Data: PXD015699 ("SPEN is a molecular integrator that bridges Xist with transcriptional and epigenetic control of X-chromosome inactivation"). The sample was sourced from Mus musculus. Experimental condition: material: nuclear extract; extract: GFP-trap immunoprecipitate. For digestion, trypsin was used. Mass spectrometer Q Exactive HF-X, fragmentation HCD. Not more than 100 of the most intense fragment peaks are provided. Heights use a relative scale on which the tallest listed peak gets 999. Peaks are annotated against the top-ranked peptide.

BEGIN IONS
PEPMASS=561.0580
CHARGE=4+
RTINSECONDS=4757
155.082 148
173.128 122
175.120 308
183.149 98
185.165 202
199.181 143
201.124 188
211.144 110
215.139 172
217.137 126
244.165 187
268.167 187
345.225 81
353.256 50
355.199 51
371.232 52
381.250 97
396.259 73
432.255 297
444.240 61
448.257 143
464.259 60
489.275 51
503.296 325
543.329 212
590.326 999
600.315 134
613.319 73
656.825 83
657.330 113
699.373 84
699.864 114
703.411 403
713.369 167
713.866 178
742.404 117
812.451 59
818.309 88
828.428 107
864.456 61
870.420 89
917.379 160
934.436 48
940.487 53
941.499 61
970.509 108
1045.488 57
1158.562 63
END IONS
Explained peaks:
- y1 +R, 175.120
- y3 +AV, 345.225
- y4 +S, 432.255
- y5 +A, 503.296
- y6 +S, 590.326
- y7 +I, 703.411
- b7, 818.309
- b8 +V, 917.379
- b9 +K, 1045.488
- b10 +I, 1158.562
- b12++ +PG, 656.825
- b13++ +I, 713.369
- b18-NH3++, 940.487
- internal PG, 155.082
- internal IS-CO, 173.128
- internal IP-CO, 183.149
- internal IS, 201.124
- internal IP, 211.144
- internal IPG, 268.167
- internal IPGI, 381.250
- internal KIPG, 396.259
- b12++ M+1, 657.330
- b13++ M+1, 713.866
Peptide matches:
  SDMM(ox)SHLVKIPGIIISASAVR - low
  SDM(ox)MSHLVKIPGIIISASAVR - low
The fragments leave the site open.
Organism: Mus musculus
Measured neutral mass: 2240.203 Da